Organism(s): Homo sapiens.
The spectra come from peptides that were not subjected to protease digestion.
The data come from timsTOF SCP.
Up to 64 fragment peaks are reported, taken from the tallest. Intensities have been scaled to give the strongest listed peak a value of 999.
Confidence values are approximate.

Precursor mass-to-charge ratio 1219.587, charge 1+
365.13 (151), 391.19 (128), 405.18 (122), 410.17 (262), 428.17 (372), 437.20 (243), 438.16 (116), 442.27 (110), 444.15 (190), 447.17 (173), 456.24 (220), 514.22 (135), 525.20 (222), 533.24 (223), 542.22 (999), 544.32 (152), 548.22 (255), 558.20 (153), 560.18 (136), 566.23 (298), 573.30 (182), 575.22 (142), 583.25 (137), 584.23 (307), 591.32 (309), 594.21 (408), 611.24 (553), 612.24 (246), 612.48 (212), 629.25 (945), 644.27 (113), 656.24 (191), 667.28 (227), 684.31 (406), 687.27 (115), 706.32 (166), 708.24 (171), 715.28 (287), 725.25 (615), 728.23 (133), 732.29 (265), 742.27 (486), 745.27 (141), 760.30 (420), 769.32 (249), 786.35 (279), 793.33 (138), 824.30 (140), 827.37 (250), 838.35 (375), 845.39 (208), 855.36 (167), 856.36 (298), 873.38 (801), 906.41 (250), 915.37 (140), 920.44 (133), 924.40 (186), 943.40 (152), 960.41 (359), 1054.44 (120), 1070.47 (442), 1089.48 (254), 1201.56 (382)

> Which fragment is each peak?
442.27 is y4-H2O, 514.22 is a5, 525.20 is b5-NH3, 542.22 is b5, 573.30 is y5-H2O, 591.32 is y5, 611.24 is b6-H2O, 629.25 is b6, 732.29 is a7, 760.30 is b7, 845.39 is a8, 855.36 is b8-H2O, 856.36 is b8-NH3, 873.38 is b8, 920.44 is y8, 943.40 is b9-NH3, 960.41 is b9, 1070.47 is b10-H2O, 1201.56 is precursor-H2O

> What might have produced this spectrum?
SPDQNSMLSQL [0.99]

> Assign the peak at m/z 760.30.
The ion at m/z 760.30 is b7, corresponding to the first 7 residues (SPDQNSM), charge 1+.

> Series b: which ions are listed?
b5, b6, b7, b8 and b9.

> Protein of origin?
Histone acetyltransferase p300 (EP300, Q09472), residues 2366 to 2376.

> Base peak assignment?
m/z 542.22, ion b5, the first 5 residues (SPDQN), charge 1+.